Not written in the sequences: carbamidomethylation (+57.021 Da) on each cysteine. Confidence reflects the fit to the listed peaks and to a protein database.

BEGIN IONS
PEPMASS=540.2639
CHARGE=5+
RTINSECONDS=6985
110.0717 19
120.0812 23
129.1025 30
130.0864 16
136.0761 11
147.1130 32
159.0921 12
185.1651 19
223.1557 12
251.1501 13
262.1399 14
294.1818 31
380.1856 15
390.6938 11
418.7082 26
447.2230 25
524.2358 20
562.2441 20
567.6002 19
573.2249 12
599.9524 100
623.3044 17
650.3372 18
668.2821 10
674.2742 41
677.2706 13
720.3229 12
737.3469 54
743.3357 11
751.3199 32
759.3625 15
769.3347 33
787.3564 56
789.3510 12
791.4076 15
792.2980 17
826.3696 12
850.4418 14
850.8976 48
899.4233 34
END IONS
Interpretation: LGERDDTIPPEYRHLLDDN(deam)GQDK, probable
Modified residues: deamidation on N19 | Elemental formula: C114H177N33O43 | Calculated mass: 2696.2678 Da | Error: +5.7 ppm | Backbone bonds with an ion: 9 of 22 | Protein: Calpastatin (CAST, P20810) | Position in protein: 607-629 | Order not fixed by the main ion series: L1-T7, P10-L16, G20-Q21
Peak labels: H immonium at 110.0717 | y1-18 at 129.1025 | y1-17 at 130.0864 | Y immonium at 136.0761 | y1 at 147.1130 | internal HL-28 at 223.1557 | internal HL at 251.1501 | y2 at 262.1399 | y4 at 447.2230 | y5 at 562.2441 | y14(3+) at 567.6002 | y15(3+) at 599.9524 | y6 at 677.2706 | a7 at 759.3625 | b7 at 787.3564 | y7 at 792.2980 | y14(2+) at 850.8976 | y15(2+) at 899.4233

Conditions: The sample material stems from Homo sapiens. The sample: method: Q Exactive, LC-MS/MS. The enzyme used for digestion was trypsin. Fragmentation technique: HCD.